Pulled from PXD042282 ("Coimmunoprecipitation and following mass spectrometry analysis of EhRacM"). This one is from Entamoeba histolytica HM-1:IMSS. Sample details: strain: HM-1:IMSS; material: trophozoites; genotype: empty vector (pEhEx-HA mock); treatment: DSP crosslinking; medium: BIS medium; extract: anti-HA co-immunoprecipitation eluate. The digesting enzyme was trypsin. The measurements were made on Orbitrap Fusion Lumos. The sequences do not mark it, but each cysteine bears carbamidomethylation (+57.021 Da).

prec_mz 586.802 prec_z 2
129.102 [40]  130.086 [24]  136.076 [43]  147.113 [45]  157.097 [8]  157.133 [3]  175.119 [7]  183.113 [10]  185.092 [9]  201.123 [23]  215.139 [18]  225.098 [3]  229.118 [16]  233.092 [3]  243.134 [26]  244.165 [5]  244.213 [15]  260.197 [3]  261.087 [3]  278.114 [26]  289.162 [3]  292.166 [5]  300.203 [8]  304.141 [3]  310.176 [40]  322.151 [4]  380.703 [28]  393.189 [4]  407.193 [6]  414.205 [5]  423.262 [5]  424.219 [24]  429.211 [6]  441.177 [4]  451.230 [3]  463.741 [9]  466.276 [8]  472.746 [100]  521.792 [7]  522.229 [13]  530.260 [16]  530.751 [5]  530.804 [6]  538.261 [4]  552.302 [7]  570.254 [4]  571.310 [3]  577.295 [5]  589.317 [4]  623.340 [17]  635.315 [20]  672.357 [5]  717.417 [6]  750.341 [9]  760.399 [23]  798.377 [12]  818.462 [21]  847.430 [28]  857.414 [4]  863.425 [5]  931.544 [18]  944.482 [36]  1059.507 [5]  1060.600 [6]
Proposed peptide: LDPSHAELYK, probability 99%
Backbone bonds with an ion: 9 of 9
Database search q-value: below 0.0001
Taxon: Entamoeba histolytica
Measured neutral mass: 1171.589 Da
Assigned peaks:
129.102 [40] [y1-H2O]  130.086 [24] [y1-NH3]  136.076 [43] [imm Y]  147.113 [45] [y1]  157.097 [8] [int. PS-CO]  157.133 [3] [n/a]  175.119 [7] [n/a]  183.113 [10] [n/a]  185.092 [9] [int. PS]  201.123 [23] [a2]  215.139 [18] [int. EL-CO]  225.098 [3] [int. SH]  229.118 [16] [b2]  233.092 [3] [n/a]  243.134 [26] [int. EL]  244.165 [5] [n/a]  244.213 [15] [n/a]  260.197 [3] [n/a]  261.087 [3] [n/a]  278.114 [26] [n/a]  289.162 [3] [n/a]  292.166 [5] [y2-H2O]  300.203 [8] [n/a]  304.141 [3] [int. PSH-H2O]  310.176 [40] [y2]  322.151 [4] [int. PSH]  380.703 [28] [y6++]  393.189 [4] [int. PSHA]  407.193 [6] [n/a]  414.205 [5] [n/a]  423.262 [5] [y3]  424.219 [24] [y7++]  429.211 [6] [n/a]  441.177 [4] [n/a]  451.230 [3] [int. HAEL]  463.741 [9] [y8-H2O++]  466.276 [8] [n/a]  472.746 [100] [y8++]  521.792 [7] [n/a]  522.229 [13] [int. PSHAE]  530.260 [16] [y9++]  530.751 [5] [n/a]  530.804 [6] [n/a]  538.261 [4] [n/a]  552.302 [7] [y4]  570.254 [4] [n/a]  571.310 [3] [n/a]  577.295 [5] [n/a]  589.317 [4] [n/a]  623.340 [17] [y5]  635.315 [20] [int. PSHAEL]  672.357 [5] [n/a]  717.417 [6] [n/a]  750.341 [9] [b7]  760.399 [23] [y6]  798.377 [12] [n/a]  818.462 [21] [n/a]  847.430 [28] [y7]  857.414 [4] [n/a]  863.425 [5] [b8]  931.544 [18] [n/a]  944.482 [36] [y8]  1059.507 [5] [y9]  1060.600 [6] [n/a]